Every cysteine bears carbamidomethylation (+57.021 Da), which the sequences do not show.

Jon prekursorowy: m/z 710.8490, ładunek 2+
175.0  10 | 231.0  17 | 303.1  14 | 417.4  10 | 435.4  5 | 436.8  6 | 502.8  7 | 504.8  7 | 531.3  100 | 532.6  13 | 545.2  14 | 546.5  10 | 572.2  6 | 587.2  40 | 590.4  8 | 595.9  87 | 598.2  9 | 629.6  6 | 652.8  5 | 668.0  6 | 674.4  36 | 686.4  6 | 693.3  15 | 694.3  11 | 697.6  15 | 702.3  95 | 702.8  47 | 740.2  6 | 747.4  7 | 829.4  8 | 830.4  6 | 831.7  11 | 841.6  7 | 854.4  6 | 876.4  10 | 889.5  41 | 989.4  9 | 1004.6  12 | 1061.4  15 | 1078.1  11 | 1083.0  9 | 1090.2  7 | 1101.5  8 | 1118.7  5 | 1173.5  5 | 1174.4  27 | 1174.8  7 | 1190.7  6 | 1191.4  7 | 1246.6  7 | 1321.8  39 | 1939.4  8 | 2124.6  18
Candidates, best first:
* VMEGDNTEEIKR (99%)
Chemical formula: C57H97N17O23S; Mass error: +12.0 ppm; Bonds covered: 9 of 11; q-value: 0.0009; Protein match: Chaperone protein DnaK (dnaK, A0A975GEU7); Position in protein: 570-581; Organism: Desulfonema limicola; Precursor neutral mass: 1419.683 Da; Residues the ladder does not order: N6-T7, E9-I10
Annotated peaks: 175.0 y1; 231.0 b2; 303.1 y2; 417.4 b4; 502.8 y8(2+); 531.3 y9(2+); 545.2 y4; 595.9 y10(2+); 674.4 y5; 702.8 parent-17(2+); 747.4 b7; 876.4 b8; 889.5 y7; 1004.6 y8; 1061.4 y9; 1101.5 b10-17; 1118.7 b10; 1173.5 y10-17; 1190.7 y10; 1246.6 b11; 1321.8 y11

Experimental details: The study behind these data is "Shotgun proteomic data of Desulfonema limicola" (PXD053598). The sample is from Desulfonema limicola str. Jadebusen. Experimental condition: strain: Jadebusen; material: cells; extract: whole-cell urea/thiourea lysate, tryptic in-solution digest (shotgun). Proteins were proteolysed with trypsin. Tandem mass spectra were obtained on Bruker Daltonics amaZon series. Low-resolution MS/MS; allow 0.5 m/z on fragment masses.